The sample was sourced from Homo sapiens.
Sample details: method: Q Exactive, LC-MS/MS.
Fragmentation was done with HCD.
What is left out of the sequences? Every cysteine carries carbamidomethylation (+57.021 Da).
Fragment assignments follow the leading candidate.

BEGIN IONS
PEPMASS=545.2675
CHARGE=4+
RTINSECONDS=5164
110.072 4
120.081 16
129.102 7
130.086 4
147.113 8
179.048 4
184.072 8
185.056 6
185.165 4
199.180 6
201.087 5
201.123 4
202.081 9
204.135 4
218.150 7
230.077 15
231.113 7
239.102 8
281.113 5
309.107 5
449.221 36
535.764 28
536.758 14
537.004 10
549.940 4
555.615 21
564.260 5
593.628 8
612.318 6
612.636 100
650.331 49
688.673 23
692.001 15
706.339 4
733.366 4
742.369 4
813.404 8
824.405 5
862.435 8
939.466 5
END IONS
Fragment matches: 120.081 -> imm. F; 179.048 -> y1; 202.081 -> a2; 230.077 -> b2; 449.221 -> y7^2; 555.615 -> y14^3; 593.628 -> y15^3; 612.636 -> y16^3; 650.331 -> y17^3; 688.673 -> y18^3; 706.339 -> y12^2; 824.405 -> b8
Likeliest peptide: NDLGNPRGTLQDGTRRFTC (0.99)
Elemental formula: C88H144N32O31S
Share of listed intensity explained: 59%
Neutral mass: 2177.041 Da